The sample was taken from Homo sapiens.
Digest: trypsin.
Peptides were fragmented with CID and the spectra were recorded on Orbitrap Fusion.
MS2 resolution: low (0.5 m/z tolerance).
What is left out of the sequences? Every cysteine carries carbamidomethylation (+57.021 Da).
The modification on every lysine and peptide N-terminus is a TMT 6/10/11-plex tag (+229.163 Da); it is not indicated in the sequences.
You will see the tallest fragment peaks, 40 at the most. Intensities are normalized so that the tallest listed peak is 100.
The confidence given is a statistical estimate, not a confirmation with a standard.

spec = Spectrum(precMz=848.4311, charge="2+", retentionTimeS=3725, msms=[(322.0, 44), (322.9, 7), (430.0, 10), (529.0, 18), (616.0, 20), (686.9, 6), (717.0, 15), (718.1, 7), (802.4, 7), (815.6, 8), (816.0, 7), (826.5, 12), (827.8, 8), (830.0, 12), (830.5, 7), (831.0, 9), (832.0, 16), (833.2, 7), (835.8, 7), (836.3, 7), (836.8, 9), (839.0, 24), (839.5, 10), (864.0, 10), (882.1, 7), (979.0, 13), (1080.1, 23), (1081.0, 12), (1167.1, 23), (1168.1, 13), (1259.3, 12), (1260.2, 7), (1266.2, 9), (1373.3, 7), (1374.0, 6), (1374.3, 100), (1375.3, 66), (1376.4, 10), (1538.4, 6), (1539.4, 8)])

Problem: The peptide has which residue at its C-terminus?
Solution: That is arginine (R).

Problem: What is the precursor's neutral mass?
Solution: Multiplying (m/z − 1.00728) by 2 gives a neutral mass of 1694.848 Da.

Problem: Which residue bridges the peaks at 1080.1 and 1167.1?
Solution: The residue mass of serine (S) is 87.0, which matches the gap of 87.0.

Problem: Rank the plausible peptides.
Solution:
1) SLVSPGSCLEDFR - 98%

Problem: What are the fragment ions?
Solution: 322.0 -> y2; 430.0 -> b2; 529.0 -> b3; 616.0 -> b4; 839.0 -> y6; 1080.1 -> y9; 1081.0 -> y9 isotope; 1167.1 -> y10; 1168.1 -> y10 isotope; 1259.3 -> b10; 1260.2 -> b10 isotope; 1266.2 -> y11; 1374.3 -> b11; 1375.3 -> b11 isotope

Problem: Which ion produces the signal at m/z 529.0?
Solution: m/z 529.0 = b3; the first 3 residues (SLV), charge 1+.

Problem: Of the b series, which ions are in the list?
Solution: b2, b3, b4, b10 and b11.

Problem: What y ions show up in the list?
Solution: y2, y6, y9, y10 and y11.